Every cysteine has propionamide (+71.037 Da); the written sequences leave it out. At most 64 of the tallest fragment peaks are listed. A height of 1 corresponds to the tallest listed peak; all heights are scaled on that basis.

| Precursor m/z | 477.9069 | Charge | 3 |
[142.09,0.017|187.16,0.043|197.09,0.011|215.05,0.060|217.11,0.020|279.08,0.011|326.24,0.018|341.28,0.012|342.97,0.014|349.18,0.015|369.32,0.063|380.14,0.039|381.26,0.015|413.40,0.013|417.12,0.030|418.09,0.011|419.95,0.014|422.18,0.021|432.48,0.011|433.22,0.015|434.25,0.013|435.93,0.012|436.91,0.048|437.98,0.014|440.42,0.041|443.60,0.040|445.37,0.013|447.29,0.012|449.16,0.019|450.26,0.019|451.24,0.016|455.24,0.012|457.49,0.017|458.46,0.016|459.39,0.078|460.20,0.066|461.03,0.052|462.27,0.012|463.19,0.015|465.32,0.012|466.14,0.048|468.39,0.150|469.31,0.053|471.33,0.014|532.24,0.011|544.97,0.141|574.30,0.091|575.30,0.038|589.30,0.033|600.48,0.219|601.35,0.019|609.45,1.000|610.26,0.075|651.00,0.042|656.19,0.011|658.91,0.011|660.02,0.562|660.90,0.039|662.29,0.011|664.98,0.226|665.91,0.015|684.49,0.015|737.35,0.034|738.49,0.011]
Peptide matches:
* ITEGKGQEGDIER, confident
Modifications: none
Precursor error: -0.9 ppm
Share of listed intensity explained: 55%
Precursor neutral mass: 1430.699 Da
Interpreted peaks: 187.16 [a2] | 215.05 [b2] | 417.12 [y3] | 418.09 [y3 13C] | 422.18 [b8++] | 544.97 [y10++] | 589.30 [y5] | 600.48 [y11-H2O++] | 609.45 [y11++] | 660.02 [y12++]

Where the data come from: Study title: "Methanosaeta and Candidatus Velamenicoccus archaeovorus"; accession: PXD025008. Experimental condition: run type: fraction series; organism: Methanosaeta and Candidatus Velamenicoccus archaeovorus (enrichment culture); material: cells; medium: methanogenic medium with limonene as carbon source; extract: 10 000 S pellet (10kS cells); fraction: gel slice 02. Protease used: trypsin. Which instrument and fragmentation? LTQ Orbitrap Velos and CID. Low-resolution MS/MS; allow 0.5 m/z on fragment masses.